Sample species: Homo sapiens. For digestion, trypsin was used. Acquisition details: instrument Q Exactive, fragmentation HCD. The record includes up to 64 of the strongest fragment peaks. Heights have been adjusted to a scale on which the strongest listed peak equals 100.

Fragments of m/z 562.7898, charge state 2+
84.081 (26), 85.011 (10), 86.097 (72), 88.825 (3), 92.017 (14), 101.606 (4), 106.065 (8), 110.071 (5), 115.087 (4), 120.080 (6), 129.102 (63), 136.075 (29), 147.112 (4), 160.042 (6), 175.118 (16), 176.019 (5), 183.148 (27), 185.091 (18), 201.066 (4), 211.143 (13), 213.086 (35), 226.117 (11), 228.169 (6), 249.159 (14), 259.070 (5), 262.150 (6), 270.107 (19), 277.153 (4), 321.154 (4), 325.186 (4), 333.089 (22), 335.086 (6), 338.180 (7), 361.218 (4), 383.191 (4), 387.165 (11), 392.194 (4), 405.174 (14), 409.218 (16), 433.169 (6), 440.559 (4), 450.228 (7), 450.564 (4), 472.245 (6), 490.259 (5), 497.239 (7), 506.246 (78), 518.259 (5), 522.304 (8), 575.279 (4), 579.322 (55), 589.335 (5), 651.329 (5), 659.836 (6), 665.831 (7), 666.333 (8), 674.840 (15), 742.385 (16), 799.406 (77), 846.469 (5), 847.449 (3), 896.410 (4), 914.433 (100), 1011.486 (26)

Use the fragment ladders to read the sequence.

The precursor sits at m/z 562.7898 with charge 2+, so the neutral mass is 1123.565 Da.

y ions, from the C-terminus, starting at water plus a proton (19.018):
y1 175.118: +156.100 = R
y2 338.180: +163.062 = Y
y3 409.218: +71.038 = A
y4 522.304: +113.086 = L/I
y5 579.322: +57.018 = G
y6 742.385: +163.063 = Y
y7 799.406: +57.021 = G
y8 914.433: +115.027 = a mass that would fit D
y9 1011.486: +97.053 = P
From the last y ion up to MH+: 113.09 = L/I

b series, N-terminal end first, starting from the mass of a proton (1.007):
b2 211.143: +210.136 = a gap that could be L/I + P
b4 383.191: +172.048 = a gap that could be D + G

Result: LP(115.027 Da)GYGLAYR, incomplete where a mass is shown. L stands for leucine or isoleucine, which have the same mass.

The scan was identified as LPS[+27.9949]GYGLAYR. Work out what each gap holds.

The gap of 115.027 is S[+27.9949], calculated 115.027.
Its calculated mass is 1123.566 Da, and the precursor gives 1123.565.

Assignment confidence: high
Interpreted peaks: {"175.118": "y1+", "338.180": "y2+", "409.218": "y3+", "522.304": "y4+", "579.322": "y5+", "742.385": "y6+", "799.406": "y7+", "914.433": "y8+", "1011.486": "y9+", "506.246": "y9++", "211.143": "b2+", "383.191": "b4+", "321.154": "y2-NH3+", "392.194": "y3-NH3+", "497.239": "y9-H2O++", "183.148": "a2+", "185.091": "int. PS[+27.9949]-CO", "213.086": "int. PS[+27.9949]", "270.107": "int. PS[+27.9949]G", "433.169": "int. PS[+27.9949]GY", "86.097": "imm(L/I)", "136.075": "imm(Y)"}